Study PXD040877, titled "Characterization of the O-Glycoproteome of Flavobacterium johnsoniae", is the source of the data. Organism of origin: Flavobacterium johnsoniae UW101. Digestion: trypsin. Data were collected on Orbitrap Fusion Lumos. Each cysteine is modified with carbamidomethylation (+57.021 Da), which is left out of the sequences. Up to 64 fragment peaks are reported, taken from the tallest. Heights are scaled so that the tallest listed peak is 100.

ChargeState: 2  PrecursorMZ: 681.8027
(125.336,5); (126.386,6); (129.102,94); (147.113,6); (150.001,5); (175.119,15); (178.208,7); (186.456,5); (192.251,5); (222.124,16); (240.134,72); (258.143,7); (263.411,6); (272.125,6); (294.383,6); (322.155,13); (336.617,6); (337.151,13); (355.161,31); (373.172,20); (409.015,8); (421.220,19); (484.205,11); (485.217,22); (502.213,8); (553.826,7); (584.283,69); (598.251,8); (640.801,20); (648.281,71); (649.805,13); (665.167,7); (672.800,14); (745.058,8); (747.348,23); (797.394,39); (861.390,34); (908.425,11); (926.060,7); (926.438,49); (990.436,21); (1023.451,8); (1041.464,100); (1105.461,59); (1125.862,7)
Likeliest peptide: EKDENVYYM[Oxidation]R
How sure: high, 99%
Close rivals: nothing close
Modifications: oxidation on M9
Formula: C58H87N15O21S
Error: -1.0 ppm
Explained intensity: 73%
Backbone bonds with an ion: 8 of 9
Observed mass: 1361.591 Da
Residues whose order the peaks leave open: E1-K2
Peak annotations:
- y1 +R, 175.119
- y2 +M[Oxidation], 322.155
- y3 +Y, 485.217
- y4 +Y, 648.281
- y5 +V, 747.348
- y6 +N, 861.390
- y7 +E, 990.436
- y8 +D, 1105.461
- b2 +EK, 258.143
- b3 +D, 373.172
- b4 +E, 502.213
- y3-CH4SO, 421.220
- y4-CH4SO, 584.283
- y6-CH4SO, 797.394
- y7-CH4SO, 926.438
- y8-CH4SO, 1041.464
- b2-H2O, 240.134
- b3-H2O, 355.161
- b4-H2O, 484.205
- b5-H2O, 598.251
- p-CH4SO²⁺, 649.805
- p-H2O²⁺, 672.800